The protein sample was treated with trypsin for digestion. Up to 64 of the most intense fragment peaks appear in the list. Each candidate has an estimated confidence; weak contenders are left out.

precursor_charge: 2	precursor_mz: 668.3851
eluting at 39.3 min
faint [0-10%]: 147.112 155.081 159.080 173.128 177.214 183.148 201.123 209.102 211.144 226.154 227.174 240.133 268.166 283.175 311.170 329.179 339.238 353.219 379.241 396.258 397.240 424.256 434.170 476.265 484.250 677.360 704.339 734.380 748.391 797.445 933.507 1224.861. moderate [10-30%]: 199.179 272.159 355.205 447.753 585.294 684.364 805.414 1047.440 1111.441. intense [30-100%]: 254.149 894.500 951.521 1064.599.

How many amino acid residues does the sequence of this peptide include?
13 residues long.

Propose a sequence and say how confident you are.
ASIIGPLVTEHAK
Reliability: confident
Other possibilities: -

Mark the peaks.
{"y(9)+": 951.521, "y(8)+": 894.500, "b(3)-H2O+": 254.149, "y(10)+": 1064.599, "int. II-CO": 199.179, "y(5)+": 585.294, "b(3)+": 272.159, "y(6)+": 684.364, "y(8)++": 447.753, "y(3)+": 355.205, "y(9)++": 476.265, "y(4)+": 484.250, "y(7)+": 797.445, "int. HA": 209.102, "y(9)-H2O+": 933.507, "int. II": 227.174, "y(2)-NH3+": 201.123, "b(5)-H2O+": 424.256, "int. PLVTEH": 677.360, "int. PL-CO": 183.148, "int. PL": 211.144, "int. GP": 155.081, "int. IGP": 268.166, "y(1)+": 147.112}

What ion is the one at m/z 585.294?
The peak at m/z 585.294 is assigned to y(5)+, which represents the last 5 residues (TEHAK), charge 1+.

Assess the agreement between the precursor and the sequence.
Against the calculated m/z of 668.3852, the error is -0.1 ppm.

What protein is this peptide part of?
DEAD-box ATP-dependent RNA helicase 53, mitochondrial (RH53, Q9LUW5), residues 336 to 348; it is shared, with other genes numbering 2.